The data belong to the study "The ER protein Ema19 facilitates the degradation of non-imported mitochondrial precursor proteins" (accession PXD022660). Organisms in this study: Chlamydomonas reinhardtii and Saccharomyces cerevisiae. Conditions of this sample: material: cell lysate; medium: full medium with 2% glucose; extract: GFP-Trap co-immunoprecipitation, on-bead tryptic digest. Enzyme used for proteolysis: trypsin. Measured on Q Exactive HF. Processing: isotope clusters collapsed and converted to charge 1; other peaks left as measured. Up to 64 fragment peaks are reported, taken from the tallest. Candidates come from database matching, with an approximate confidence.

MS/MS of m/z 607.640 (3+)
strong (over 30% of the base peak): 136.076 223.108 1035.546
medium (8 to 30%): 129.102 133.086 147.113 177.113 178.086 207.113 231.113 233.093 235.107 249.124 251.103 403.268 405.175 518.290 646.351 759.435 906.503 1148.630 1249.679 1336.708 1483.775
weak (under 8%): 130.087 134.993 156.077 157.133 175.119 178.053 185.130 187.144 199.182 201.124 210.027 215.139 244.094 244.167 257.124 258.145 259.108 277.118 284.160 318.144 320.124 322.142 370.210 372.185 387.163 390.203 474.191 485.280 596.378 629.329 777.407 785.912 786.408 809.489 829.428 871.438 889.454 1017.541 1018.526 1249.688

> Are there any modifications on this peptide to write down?
Negative.

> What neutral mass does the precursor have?
Result 1819.898 Da; calc: (m/z − 1.00728) × 3.

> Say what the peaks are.
y1 = 147.113; y3 = 403.268; y4 = 518.290; y5 = 646.351; y6 = 759.435; y7 = 906.503; y8 = 1035.546; y9 = 1148.630; y10 = 1249.679; y11 = 1336.708; y12 = 1483.775; y13^2 = 785.912; y14^2 = 829.428; b2 = 251.103; y1-H2O = 129.102; y1-NH3 = 130.087; y2-NH3 = 258.145; y5-NH3 = 629.329; y8-H2O = 1017.541; y8-NH3 = 1018.526; b2-H2O = 233.093; b3-H2O = 320.124; a2 = 223.108; int(TI-CO) = 187.144; int(SF-CO) = 207.113; int(TI) = 215.139; int(SF) = 235.107; int(QD) = 244.094; int(EF-CO) = 249.124; int(EF-H2O) = 259.108; int(EF) = 277.118; int(SSF) = 322.142; int(QDK) = 372.185; int(IEF) = 390.203; imm. Y = 136.076; y13^2 M+1 = 786.408

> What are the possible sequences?
YSSFSTIEFLQDKQK
Conf.: almost certain, 99%